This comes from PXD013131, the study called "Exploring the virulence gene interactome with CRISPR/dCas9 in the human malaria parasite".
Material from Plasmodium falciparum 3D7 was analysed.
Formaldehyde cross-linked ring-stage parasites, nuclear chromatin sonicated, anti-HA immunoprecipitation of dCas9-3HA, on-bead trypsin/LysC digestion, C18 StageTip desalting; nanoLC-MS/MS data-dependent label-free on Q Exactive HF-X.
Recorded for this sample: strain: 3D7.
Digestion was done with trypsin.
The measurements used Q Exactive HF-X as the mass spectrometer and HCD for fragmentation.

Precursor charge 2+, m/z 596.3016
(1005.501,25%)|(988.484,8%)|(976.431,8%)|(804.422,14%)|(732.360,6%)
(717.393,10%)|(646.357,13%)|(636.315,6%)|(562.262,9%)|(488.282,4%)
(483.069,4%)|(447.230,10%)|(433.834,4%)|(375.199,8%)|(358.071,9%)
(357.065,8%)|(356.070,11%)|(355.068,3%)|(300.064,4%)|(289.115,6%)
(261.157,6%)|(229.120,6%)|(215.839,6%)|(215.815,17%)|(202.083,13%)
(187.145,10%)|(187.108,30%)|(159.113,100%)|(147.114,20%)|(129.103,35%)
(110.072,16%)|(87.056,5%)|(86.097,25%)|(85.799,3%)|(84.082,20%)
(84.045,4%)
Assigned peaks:
147.114,y(1)+ +K
261.157,y(2)+ +N
375.199,y(3)+ +N
488.282,y(4)+ +L
646.357,y(6)+ +GT
717.393,y(7)+ +A
804.422,y(8)+ +S
1005.501,y(10)+ +SN
187.108,b(2)+ +SV
129.103,y(1)-H2O+
988.484,y(10)-NH3+
159.113,a(2)+
202.083,SN internal
289.115,SNS internal
84.082,K-NH3 immonium
86.097,L/I immonium
87.056,N immonium
Potential peptides:
1. SVSNSAGTLNNK: near certain
Chemical formula: C47H82N16O20
Theoretical neutral mass: 1190.5891 Da
Error: -0.4 ppm
Share of listed intensity explained: 70%
Bonds covered: 8 of 11
Measured neutral mass: 1190.589 Da